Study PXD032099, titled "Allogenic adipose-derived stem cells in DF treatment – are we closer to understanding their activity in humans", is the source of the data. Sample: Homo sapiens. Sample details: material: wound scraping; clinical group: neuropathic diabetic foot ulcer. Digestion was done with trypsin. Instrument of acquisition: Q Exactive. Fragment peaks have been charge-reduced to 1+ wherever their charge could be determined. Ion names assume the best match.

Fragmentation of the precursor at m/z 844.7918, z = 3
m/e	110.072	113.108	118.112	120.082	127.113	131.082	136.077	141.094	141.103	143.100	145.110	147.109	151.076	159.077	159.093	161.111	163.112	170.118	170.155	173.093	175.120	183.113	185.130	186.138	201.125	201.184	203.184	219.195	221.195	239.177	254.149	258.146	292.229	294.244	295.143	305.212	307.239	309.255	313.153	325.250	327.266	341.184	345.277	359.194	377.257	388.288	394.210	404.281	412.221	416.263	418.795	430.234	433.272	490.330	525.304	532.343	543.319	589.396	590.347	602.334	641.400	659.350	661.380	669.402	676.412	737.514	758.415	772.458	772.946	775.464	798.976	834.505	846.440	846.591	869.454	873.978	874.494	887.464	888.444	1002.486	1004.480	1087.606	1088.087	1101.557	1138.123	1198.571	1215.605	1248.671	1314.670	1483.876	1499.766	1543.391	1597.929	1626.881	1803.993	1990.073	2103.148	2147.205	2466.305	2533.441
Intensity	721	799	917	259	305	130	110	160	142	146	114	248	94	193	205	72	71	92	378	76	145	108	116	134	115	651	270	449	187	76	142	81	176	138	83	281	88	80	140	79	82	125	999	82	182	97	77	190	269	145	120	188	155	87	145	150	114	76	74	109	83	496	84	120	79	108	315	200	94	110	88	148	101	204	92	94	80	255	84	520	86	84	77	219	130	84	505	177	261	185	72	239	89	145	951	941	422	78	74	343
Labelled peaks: nothing assigned
Candidate: not identified
Precursor neutral mass: 2531.354 Da